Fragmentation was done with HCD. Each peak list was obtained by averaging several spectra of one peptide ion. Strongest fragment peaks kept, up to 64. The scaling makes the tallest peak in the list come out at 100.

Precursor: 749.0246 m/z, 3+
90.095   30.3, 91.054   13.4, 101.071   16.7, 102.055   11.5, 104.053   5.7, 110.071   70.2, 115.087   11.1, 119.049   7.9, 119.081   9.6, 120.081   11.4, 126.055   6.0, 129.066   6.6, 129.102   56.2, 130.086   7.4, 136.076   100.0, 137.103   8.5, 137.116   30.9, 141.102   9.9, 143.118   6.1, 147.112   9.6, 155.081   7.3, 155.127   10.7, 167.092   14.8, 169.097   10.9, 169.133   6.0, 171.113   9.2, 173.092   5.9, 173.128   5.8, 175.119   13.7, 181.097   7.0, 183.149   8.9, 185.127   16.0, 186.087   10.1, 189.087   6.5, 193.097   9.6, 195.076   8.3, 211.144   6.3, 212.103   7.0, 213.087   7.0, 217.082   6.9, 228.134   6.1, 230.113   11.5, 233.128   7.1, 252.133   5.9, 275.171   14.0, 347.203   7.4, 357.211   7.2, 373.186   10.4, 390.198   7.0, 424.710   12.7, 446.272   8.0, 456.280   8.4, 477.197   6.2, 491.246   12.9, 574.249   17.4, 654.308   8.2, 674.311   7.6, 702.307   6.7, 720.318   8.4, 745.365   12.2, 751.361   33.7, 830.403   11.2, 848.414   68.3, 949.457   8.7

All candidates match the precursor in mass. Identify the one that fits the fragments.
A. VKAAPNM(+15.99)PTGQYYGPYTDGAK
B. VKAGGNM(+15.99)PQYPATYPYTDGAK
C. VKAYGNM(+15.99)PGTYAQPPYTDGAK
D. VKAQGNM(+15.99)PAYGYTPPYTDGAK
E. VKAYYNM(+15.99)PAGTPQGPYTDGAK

(D)

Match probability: 0.99
Ion assignments:
101.071: Imm-Q
104.053: Imm-M
129.102: y1-H2O
130.086: y1-NH3
136.076: Imm-Y
141.102: b3-H2O++
147.112: y1
211.144: b2-NH3
275.171: y3
373.186: b7++
390.198: y4
424.710: y8++
477.197: internal-PYTD
491.246: y5
574.249: internal-PPYTD
654.308: y6
745.365: b7
751.361: y7
830.403: y8-H2O
848.414: y8
949.457: y9